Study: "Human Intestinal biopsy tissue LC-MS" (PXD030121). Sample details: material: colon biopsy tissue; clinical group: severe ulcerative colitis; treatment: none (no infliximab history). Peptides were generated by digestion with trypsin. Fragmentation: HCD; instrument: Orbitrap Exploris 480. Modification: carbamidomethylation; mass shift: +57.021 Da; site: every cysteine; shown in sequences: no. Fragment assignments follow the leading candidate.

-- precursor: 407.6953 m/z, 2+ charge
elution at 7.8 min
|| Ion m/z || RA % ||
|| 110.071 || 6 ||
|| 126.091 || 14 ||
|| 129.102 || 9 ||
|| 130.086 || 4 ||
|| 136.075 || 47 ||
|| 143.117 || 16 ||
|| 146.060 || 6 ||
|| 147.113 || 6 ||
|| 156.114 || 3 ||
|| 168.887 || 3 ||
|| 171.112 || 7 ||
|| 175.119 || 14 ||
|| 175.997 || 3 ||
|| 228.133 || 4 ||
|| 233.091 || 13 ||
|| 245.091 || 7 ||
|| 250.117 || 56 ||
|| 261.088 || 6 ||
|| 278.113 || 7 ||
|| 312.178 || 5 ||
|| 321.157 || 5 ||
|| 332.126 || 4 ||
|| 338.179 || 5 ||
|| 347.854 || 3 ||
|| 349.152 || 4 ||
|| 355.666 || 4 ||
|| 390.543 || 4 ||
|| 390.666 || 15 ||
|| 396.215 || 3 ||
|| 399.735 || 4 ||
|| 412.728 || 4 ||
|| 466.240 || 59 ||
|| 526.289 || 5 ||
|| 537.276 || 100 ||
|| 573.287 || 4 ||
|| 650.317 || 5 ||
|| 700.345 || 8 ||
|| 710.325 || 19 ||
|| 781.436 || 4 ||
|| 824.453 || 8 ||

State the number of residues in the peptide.
7 residues long.

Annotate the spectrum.
immonium Y 136.075
y1 175.119
a2 250.117
b2-NH3 261.088
b2 278.113
a3 321.157
b3-NH3 332.126
y2 338.179
b3 349.152
y4 466.240
y5 537.276
y6 700.345

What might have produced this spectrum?
NYAGAYR
Posterior probability: 0.99

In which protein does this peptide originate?
Thiosulfate:glutathione sulfurtransferase (TSTD1, Q8NFU3), residues 102 to 108.